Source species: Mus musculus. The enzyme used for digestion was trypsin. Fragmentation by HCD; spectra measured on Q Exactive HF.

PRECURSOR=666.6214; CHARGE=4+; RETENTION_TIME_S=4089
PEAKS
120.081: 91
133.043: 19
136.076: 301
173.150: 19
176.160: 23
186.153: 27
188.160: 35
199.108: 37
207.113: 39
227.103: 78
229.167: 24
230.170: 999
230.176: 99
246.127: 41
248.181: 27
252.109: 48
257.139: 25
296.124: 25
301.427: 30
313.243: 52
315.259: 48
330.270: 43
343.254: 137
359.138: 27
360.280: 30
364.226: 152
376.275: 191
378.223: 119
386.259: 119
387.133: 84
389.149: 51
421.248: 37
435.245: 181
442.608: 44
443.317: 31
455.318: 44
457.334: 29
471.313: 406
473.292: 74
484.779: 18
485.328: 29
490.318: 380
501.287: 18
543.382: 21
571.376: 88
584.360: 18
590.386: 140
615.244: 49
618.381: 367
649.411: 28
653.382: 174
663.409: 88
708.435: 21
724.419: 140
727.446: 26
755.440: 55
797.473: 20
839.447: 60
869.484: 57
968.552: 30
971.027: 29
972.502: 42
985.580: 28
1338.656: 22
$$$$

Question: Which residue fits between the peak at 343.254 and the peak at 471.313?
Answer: Between the peaks lies a gap of 128.059, matching glutamine (Q), for which the residue mass is 128.059.

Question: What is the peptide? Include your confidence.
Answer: (tmt)-LQFHNVK(tmt)PEC(cam)LDAYNK(tmt), near certain, 99%

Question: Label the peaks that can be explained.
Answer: immonium F at 120.081 | immonium C(cam) at 133.043 | immonium Y at 136.076 | int. PE-CO at 199.108 | int. PE at 227.103 | whole tag at 230.170 | int. HN at 252.109 | a1 at 315.259 | b1 at 343.254 | y1 at 376.275 | b4++ at 378.223 | int. PEC(cam) at 387.133 | int. C(cam)LD at 389.149 | b5++ at 435.245 | b7+++ at 442.608 | a2 at 443.317 | int. K(tmt)P at 455.318 | int. VK(tmt) at 457.334 | b2 at 471.313 | y2-NH3 at 473.292 | b6++ at 484.779 | y2 at 490.318 | int. NVK(tmt) at 571.376 | int. K(tmt)PE at 584.360 | a3 at 590.386 | int. PEC(cam)LD at 615.244 | b3 at 618.381 | y3 at 653.382 | b7++ at 663.409 | int. HNVK(tmt) at 708.435 | y4 at 724.419 | a4 at 727.446 | b4 at 755.440 | y5 at 839.447 | b5 at 869.484 | b6 at 968.552 | y9 at 1338.656

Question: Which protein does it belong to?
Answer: Protein NipSnap homolog 2 (Nipsnap2, O55126), residues 71 to 86.

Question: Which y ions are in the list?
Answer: y1, y2, y3, y4, y5 and y9.